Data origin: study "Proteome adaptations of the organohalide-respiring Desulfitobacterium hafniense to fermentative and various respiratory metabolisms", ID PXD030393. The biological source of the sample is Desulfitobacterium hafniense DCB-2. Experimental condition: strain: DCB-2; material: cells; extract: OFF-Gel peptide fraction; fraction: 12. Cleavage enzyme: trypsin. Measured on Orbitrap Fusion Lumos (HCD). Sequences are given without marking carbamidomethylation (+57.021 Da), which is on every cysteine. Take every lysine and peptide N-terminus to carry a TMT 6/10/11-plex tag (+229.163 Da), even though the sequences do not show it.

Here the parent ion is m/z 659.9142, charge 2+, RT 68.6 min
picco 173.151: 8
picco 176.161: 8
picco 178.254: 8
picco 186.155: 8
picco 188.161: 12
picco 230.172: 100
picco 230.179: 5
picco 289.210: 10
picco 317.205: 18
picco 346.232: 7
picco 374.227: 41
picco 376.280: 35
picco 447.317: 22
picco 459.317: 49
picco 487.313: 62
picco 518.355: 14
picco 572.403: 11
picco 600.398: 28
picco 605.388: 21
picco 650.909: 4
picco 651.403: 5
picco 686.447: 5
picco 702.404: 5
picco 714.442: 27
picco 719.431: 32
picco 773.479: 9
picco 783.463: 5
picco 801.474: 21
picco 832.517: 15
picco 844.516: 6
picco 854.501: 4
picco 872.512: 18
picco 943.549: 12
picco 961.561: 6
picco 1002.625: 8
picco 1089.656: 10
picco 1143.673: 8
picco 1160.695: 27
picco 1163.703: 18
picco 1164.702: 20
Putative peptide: SGLINSAAK
Certainty: confident
PTMs: only the fixed ones
Monoisotopic mass: 1317.8022 Da
Explained intensity: 81%
Bonds covered: 8 of 8
Organism: Desulfitobacterium hafniense
Neutral mass: 1317.814 Da
Interpreted peaks:
tag ion 230.17
a1 289.21
b1 317.21
a2 346.23
b2 374.23
y1 376.28
y2 447.32
a3 459.32
b3 487.31
y3 518.36
a4 572.40
b4 600.40
y4 605.39
precursor-18(2+) 650.91
precursor-17(2+) 651.40
a5 686.45
y5-17 702.40
b5 714.44
y5 719.43
a6 773.48
b6-18 783.46
b6 801.47
y6 832.52
a7 844.52
b7-18 854.50
b7 872.51
b8 943.55
y8 1002.63